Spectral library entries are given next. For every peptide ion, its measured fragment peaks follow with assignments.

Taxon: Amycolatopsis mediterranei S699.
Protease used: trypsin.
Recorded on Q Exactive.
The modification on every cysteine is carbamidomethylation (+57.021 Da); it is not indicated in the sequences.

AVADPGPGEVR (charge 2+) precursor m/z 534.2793
897.44 (rel. 13) "y9"
853.45 (rel. 7)
826.40 (rel. 6) "y8"
791.38 (rel. 8)
766.39 (rel. 2)
756.40 (rel. 6)
747.37 (rel. 2)
711.38 (rel. 100) "y7"
667.33 (rel. 3)
662.34 (rel. 1)
657.33 (rel. 16)
618.90 (rel. 1)
618.31 (rel. 2)
614.32 (rel. 14) "y6"
558.30 (rel. 2)
557.30 (rel. 10) "y5"
547.32 (rel. 2)
528.29 (rel. 5)
515.74 (rel. 1)
488.76 (rel. 2)
479.28 (rel. 2)
460.25 (rel. 2) "y4"
427.23 (rel. 15)
400.23 (rel. 3)
357.18 (rel. 6) "b4"
356.19 (rel. 30) "y7^2"
318.14 (rel. 1)
307.67 (rel. 2) "y6^2"
303.18 (rel. 1)
288.20 (rel. 2)
286.14 (rel. 3) "int(VAD)"
279.16 (rel. 3) "y5^2"
274.19 (rel. 7) "y2"
242.15 (rel. 7) "b3"
213.09 (rel. 2) "int(DP)"
197.13 (rel. 10)
187.11 (rel. 10)
178.05 (rel. 5)
175.12 (rel. 11) "y1"
171.11 (rel. 40) "b2"
169.13 (rel. 10)
157.13 (rel. 1)
155.08 (rel. 1) "int(PG)"
154.09 (rel. 1)
147.11 (rel. 1)
143.12 (rel. 54) "a2"
143.08 (rel. 1)
136.08 (rel. 5)
129.10 (rel. 20)
127.09 (rel. 2) "int(PG-CO)"
120.08 (rel. 5)
110.07 (rel. 2)
101.07 (rel. 2)
86.10 (rel. 5)
84.08 (rel. 6)
84.04 (rel. 5) "E-H2O immonium"
74.06 (rel. 1)
Reliability: firm